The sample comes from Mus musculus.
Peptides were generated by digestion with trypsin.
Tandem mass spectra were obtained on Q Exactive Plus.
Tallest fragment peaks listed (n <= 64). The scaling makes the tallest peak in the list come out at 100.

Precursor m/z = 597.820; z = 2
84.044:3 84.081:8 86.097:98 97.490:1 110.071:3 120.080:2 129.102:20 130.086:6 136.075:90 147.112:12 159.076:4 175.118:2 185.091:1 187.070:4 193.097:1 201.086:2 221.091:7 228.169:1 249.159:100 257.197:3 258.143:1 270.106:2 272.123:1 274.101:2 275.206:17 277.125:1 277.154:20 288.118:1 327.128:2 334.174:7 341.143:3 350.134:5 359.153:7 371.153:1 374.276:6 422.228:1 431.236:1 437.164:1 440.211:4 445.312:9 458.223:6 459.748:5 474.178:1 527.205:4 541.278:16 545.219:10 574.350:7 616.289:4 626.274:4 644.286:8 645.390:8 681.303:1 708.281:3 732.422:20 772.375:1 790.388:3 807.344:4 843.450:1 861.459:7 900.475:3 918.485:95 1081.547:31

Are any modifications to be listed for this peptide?
Negative.

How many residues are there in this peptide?
A total of 11 residues.

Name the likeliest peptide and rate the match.
1. IYGESAEAVKK [firm]

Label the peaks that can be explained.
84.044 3 immonium E-H2O
84.081 8 immonium K-NH3
86.097 98 immonium L/I
97.490 1 ?
110.071 3 ?
120.080 2 ?
129.102 20 y1-H2O
130.086 6 y1-NH3
136.075 90 immonium Y
147.112 12 y1
159.076 4 internal SA
175.118 2 ?
185.091 1 ?
187.070 4 internal GE
193.097 1 internal YG-CO
201.086 2 internal AE
221.091 7 internal YG
228.169 1 internal VK
249.159 100 a2
257.197 3 y2-H2O
258.143 1 ?
270.106 2 internal ESA-H2O
272.123 1 internal AEA
274.101 2 internal GES
275.206 17 y2
277.125 1 ?
277.154 20 b2
288.118 1 internal ESA
327.128 2 ?
334.174 7 b3
341.143 3 ?
350.134 5 internal YGE
359.153 7 internal SAEA
371.153 1 ?
374.276 6 y3
422.228 1 y8-H2O(2+)
431.236 1 y8(2+)
437.164 1 internal YGES
440.211 4 ?
445.312 9 y4
458.223 6 ?
459.748 5 y9(2+)
474.178 1 ?
527.205 4 ?
541.278 16 y10(2+)
545.219 10 ?
574.350 7 y5
616.289 4 ?
626.274 4 ?
644.286 8 ?
645.390 8 y6
681.303 1 ?
708.281 3 ?
732.422 20 y7
772.375 1 ?
790.388 3 ?
807.344 4 ?
843.450 1 y8-H2O
861.459 7 y8
900.475 3 y9-H2O
918.485 95 y9
1081.547 31 y10

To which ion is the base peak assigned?
The signal at m/z 249.159 is annotated a2: the first 2 residues (IY), charge 1+, minus CO.

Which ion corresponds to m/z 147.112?
The signal at m/z 147.112 is annotated y1: the last residue (K), charge 1+.